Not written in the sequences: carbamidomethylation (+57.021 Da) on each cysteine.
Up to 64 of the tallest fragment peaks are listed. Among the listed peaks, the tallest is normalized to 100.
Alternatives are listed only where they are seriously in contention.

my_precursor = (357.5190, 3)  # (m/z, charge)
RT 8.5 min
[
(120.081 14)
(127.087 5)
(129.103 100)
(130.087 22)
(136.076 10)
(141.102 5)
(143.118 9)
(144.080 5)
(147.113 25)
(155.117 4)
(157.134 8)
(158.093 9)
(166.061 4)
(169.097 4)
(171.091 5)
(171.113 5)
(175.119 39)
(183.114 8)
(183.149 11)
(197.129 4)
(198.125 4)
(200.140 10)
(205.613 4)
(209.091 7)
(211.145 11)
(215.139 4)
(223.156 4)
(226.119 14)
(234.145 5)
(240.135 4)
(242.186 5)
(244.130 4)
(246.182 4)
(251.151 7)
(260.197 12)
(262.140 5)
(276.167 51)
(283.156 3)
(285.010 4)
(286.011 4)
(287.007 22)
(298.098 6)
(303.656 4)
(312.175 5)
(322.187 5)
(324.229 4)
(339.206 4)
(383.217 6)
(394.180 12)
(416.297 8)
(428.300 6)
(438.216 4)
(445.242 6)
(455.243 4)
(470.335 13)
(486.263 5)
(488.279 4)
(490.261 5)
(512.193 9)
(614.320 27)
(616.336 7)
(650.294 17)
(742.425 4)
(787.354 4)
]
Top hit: VALHCVDTR
Reliability: 99%
Theoretical neutral mass: 1069.5339 Da
Intensity explained: 25%
Backbone bonds with an ion: 6 of 8
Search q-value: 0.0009
Protein's organism: Homo sapiens
Annotated peaks: 276.167 (y2), 175.119 (y1), 650.294 (y5), 394.180 (y6²⁺), 143.118 (a2), 512.193 (internal-HCVD), 158.093 (y1-NH3), 322.187 (internal-ALH), 490.261 (y4), 171.113 (b2), 787.354 (y6)

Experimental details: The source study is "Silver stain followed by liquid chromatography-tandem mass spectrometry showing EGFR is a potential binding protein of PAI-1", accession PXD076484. Sample from Homo sapiens. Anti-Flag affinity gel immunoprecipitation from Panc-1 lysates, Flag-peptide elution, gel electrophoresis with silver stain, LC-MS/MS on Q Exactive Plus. Sample details: strain: Panc-1; material: pancreatic ductal adenocarcinoma cells; treatment: pull-down with bait Flag-PAI-1; extract: anti-Flag immunoprecipitate. Peptides were generated by digestion with trypsin. The instrument was Q Exactive Plus, and the fragmentation method was HCD.